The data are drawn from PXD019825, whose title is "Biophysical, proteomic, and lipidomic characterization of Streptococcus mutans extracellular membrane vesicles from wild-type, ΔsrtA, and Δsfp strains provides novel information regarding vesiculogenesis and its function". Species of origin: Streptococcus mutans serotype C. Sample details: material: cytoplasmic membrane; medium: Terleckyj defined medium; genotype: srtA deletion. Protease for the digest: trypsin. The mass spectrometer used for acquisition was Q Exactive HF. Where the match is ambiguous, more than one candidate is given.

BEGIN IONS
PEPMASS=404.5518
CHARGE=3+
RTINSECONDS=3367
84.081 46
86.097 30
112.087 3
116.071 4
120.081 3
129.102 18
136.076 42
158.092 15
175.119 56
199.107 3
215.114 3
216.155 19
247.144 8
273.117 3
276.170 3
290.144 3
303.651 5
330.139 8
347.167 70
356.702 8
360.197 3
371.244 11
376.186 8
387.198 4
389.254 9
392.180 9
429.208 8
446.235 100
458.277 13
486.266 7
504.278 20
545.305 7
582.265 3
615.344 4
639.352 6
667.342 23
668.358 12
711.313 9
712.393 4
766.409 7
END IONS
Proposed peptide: KFLDYVVGDR
Conf.: 99%
PTMs: none
Precursor error: -0.9 ppm
Intensity explained: 80%
Organism: Streptococcus mutans
Order not fixed by the main ion series: K1-F2
Fragment matches: y4 = 446.235, y3 = 347.167, y1 = 175.119, imm K-NH3 = 84.081, imm Y = 136.076, imm L/I = 86.097, b5 = 667.342, b4 = 504.278, y1-NH3 = 158.092, b3-H2O = 371.244, b3 = 389.254, LDY internal = 392.180, y4-NH3 = 429.208, y3-NH3 = 330.139, FLD internal = 376.186, b4-H2O = 486.266, y5 = 545.305, b6 = 766.409, a5 = 639.352, imm F = 120.081, imm R-NH3 = 112.087, b2 = 276.170, y2 = 290.144, y2-NH3 = 273.117